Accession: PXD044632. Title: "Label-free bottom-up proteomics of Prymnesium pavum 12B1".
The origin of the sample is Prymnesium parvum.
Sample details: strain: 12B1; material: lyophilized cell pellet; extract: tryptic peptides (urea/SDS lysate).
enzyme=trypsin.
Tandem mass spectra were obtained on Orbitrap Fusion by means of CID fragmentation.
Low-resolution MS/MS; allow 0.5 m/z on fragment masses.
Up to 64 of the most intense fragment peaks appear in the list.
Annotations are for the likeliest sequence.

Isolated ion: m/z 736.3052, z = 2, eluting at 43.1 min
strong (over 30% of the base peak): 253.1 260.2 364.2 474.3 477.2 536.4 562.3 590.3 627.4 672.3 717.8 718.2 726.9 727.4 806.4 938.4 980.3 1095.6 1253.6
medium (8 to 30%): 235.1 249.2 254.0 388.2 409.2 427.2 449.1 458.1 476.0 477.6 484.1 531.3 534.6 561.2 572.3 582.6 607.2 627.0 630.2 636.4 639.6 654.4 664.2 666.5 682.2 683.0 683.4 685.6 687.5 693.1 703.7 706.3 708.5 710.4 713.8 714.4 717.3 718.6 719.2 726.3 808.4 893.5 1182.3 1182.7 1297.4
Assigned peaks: y4 (474.3), y5 +G (531.3), y7 +C(+57.02)D (806.4), y8 +S (893.5), y9 +S (980.3), y10 +D (1095.6), y11 +S (1182.3), y12 +A (1253.6), y12++ (627.4), b7 (666.5), b13 (1297.4), b8-H2O (808.4), p-H2O++ (727.4)
Interpretation: FAASDSSC(+57.02)DGGLER
Certainty: 99%
Elemental formula: C58H90N18O25S
Precursor mass error: -5.9 ppm
Matched intensity: 27%
Bond coverage: 9 of 13
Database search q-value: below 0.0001
Source protein: Glycoside hydrolase family 31 N-terminal domain-containing protein (AB1Y20_015772, A0AB34JZG0)
Precursor neutral mass: 1470.596 Da
Residues whose order the peaks leave open: F1-A2, C8-D9, G11-E13